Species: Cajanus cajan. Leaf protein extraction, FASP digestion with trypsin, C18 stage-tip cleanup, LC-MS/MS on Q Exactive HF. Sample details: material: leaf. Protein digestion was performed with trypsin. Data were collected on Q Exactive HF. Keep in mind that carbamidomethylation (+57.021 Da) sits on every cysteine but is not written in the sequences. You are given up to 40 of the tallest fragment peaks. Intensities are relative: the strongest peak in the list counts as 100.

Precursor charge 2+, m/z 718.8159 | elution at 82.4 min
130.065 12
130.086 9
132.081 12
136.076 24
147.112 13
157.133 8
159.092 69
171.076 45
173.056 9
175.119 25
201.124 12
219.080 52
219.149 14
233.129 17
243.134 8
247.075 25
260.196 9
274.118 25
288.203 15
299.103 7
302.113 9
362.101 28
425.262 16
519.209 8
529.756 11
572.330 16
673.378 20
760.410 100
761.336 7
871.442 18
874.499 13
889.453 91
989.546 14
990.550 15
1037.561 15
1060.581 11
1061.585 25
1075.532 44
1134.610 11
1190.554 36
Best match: DMDWESTFHLR
Confidence in the match: secure, 99%
Close rivals: none found
Mods: none
Chemical formula: C63H89N17O20S
Calculated mass: 1435.6190 Da
Mass error: -1.3 ppm
Explained intensity: 65%
Bonds covered: 9 of 10
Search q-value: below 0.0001
Protein: aminocyclopropanecarboxylate oxidase (KK1_005770, A0A151U1I2)
Order taken from the database: D1-M2
Labelled peaks:
130.065 12 n/a
130.086 9 n/a
132.081 12 n/a
136.076 24 n/a
147.112 13 n/a
157.133 8 n/a
159.092 69 Imm-W
171.076 45 n/a
173.056 9 n/a
175.119 25 y1
201.124 12 n/a
219.080 52 a2
219.149 14 n/a
233.129 17 n/a
243.134 8 n/a
247.075 25 b2
260.196 9 n/a
274.118 25 internal DW-CO
288.203 15 y2
299.103 7 n/a
302.113 9 internal DW
362.101 28 b3
425.262 16 y3
519.209 8 n/a
529.756 11 y8-NH3²⁺
572.330 16 y4
673.378 20 y5
760.410 100 y6
761.336 7 n/a
871.442 18 y7-H2O
874.499 13 n/a
889.453 91 y7
989.546 14 n/a
990.550 15 n/a
1037.561 15 n/a
1060.581 11 n/a
1061.585 25 n/a
1075.532 44 y8
1134.610 11 n/a
1190.554 36 y9